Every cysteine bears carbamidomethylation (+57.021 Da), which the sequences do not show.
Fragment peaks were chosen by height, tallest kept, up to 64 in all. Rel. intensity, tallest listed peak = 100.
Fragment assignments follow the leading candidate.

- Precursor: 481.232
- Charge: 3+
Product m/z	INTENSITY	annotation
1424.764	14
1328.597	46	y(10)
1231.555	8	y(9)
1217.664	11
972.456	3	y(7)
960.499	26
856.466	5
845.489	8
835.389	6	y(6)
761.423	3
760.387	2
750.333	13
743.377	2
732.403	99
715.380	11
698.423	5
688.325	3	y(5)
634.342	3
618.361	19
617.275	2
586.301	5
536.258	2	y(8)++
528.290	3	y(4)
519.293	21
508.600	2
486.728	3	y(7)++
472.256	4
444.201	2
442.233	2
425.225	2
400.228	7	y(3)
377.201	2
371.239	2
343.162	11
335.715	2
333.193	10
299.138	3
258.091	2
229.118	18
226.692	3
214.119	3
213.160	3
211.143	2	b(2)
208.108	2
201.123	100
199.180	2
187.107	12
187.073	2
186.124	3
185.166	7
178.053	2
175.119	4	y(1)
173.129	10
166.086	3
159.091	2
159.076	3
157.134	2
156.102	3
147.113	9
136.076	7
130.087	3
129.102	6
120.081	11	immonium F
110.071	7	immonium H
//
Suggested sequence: LPCVHFCQPQR
Match confidence: 0.99
Next best: n/a
Chemical formula: C62H96N20O16S2
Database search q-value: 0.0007
Residues the ladder does not order: P9-Q10

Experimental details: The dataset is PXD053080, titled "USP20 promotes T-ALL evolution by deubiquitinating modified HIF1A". The sample analysed here came from Homo sapiens. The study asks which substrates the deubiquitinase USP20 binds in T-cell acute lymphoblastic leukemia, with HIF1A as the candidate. The sample: material: cell lysate immunoprecipitate; genotype: USP20-Flag overexpression; treatment: control IgG pull-down. Proteins were subjected to digestion with trypsin. Acquisition was done on Orbitrap Exploris 480. Peaks come from MaxQuant's processed lists, in which most multiply charged fragments are given as 1+.